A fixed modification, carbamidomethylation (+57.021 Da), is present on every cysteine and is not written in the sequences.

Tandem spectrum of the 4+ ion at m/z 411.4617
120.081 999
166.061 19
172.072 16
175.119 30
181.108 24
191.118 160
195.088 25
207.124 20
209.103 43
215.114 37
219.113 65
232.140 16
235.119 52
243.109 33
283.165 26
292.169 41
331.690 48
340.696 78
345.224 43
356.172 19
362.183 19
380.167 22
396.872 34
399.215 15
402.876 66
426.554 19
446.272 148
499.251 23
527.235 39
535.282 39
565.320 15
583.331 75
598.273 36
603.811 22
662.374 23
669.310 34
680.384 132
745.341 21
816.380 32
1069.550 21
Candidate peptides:
1. FAFAHGGGAFPHTLGR: confident
Monoisotopic mass: 1641.8164 Da
Error: +0.8 ppm
Share of listed intensity explained: 92%
Bond coverage: 13 of 15
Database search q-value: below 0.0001
Neutral mass: 1641.818 Da
Peak labels:
120.081  F immonium
172.072  internal GGG
175.119  y1
181.108  internal AH-28
191.118  a2
195.088  internal HG
207.124  internal PH-28
209.103  internal AH
215.114  y2-17
219.113  b2
232.140  y2
235.119  internal PH
243.109  internal GGGA
283.165  y5-18(2+)
292.169  y5(2+)
331.690  y6-18(2+)
340.696  y6(2+)
345.224  y3
356.172  internal FAH
402.876  y12(3+)
426.554  y13(3+)
446.272  y4
499.251  y15(3+)
535.282  y11(2+)
565.320  y5-18
583.331  y5
603.811  y12(2+)
662.374  y6-18
680.384  y6
745.341  b8
816.380  b9
1069.550  y11

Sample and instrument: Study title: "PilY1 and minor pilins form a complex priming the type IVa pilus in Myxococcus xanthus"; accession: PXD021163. The sample was prepared from Myxococcus xanthus DK 1622. The sample: strain: DK1622 derivative. The sample was digested using trypsin. Tandem mass spectra were obtained on Q Exactive.